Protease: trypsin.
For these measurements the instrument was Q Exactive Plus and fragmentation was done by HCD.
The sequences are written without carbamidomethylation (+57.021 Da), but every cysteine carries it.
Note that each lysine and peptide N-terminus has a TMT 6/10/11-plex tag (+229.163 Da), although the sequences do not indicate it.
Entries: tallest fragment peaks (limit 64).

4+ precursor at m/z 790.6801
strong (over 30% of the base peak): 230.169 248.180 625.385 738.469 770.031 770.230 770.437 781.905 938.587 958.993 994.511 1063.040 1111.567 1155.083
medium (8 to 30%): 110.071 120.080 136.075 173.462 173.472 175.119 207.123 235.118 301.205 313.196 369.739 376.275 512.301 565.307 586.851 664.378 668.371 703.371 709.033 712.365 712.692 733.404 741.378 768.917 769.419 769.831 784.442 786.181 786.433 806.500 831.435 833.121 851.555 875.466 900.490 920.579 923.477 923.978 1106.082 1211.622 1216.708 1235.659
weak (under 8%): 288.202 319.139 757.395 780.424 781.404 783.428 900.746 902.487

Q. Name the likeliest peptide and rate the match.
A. APNLILSPHAAGGRPQDSEELIVYNLR (confident, 99%)

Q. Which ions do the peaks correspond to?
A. y1 at 175.119; y2 at 288.202; y4 at 565.307; y5 at 664.378; y10 at 1235.659; y16++ at 923.477; y17++ at 958.993; y18++ at 994.511; y19++ at 1063.040; y19+++ at 709.033; y20++ at 1111.567; y20+++ at 741.378; y21++ at 1155.083; y22++ at 1211.622; b1 at 301.205; b3 at 512.301; b4 at 625.385; b5 at 738.469; b6 at 851.555; b7 at 938.587; b9++ at 586.851; b20+++ at 757.395; b7-H2O at 920.579; b14-NH3++ at 784.442; prec-H2O++++ at 786.181; int PH-CO at 207.123; int PH at 235.118; imm H at 110.071; imm Y at 136.075; tag ion at 230.169; prec-H2O++++ isotope at 786.433; y16++ isotope at 923.978

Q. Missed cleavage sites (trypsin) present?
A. It has none.

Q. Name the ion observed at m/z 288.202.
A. The m/z 288.202 peak is y2, meaning the last 2 residues (LR), charge 1+.

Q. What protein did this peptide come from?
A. D-isomer specific 2-hydroxyacid dehydrogenase NAD-binding domain-containing protein (CTHT_0064520, G0SEP8, Chaetomium thermophilum), residues 278 to 304.

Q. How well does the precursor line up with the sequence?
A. That is an error of -4.0 ppm, since the calculated m/z is 790.6833.